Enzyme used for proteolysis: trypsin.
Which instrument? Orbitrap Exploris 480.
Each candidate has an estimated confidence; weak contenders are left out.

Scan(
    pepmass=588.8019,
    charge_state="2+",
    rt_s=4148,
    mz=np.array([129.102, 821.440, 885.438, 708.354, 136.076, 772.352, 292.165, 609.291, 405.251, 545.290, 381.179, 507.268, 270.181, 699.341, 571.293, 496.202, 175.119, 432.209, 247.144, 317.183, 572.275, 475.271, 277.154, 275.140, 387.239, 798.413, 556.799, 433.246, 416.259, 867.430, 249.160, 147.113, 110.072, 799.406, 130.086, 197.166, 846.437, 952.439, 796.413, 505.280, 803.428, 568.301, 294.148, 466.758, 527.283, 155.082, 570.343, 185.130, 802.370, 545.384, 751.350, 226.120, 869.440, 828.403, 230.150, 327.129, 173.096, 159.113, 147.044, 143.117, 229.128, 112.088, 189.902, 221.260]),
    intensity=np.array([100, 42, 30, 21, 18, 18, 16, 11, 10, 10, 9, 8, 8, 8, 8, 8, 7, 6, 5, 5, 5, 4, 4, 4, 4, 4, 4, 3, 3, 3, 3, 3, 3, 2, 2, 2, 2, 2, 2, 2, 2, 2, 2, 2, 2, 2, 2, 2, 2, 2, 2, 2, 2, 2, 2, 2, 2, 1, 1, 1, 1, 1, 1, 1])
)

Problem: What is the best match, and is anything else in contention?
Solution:
1. YKLYLDSM(ox)K (prob. 99%)

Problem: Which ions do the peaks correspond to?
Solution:
y1-H2O 129.102
y7-CH4SO 821.440
y7 885.438
y6-CH4SO 708.354
Imm-Y 136.076
y6 772.352
b2 292.165
y5 609.291
b3 405.251
y5-CH4SO 545.290
y3 381.179
y8 2+ 507.268
y4 496.202
y4-CH4SO 432.209
y3-CH4SO 317.183
y8-CH4SO 2+ 475.271
b2-NH3 275.140
b3-H2O 387.239
prec-CH4SO 2+ 556.799
y7-H2O 867.430
y1 147.113
y1-NH3 130.086
b6 796.413
y2 294.148
y2-CH4SO 230.150

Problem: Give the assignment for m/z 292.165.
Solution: What appears at m/z 292.165 is b2, namely the first 2 residues (YK), charge 1+.

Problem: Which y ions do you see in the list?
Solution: y1, y2, y3, y4, y5, y6, y7 and y8.

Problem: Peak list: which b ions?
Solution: b2, b3 and b6.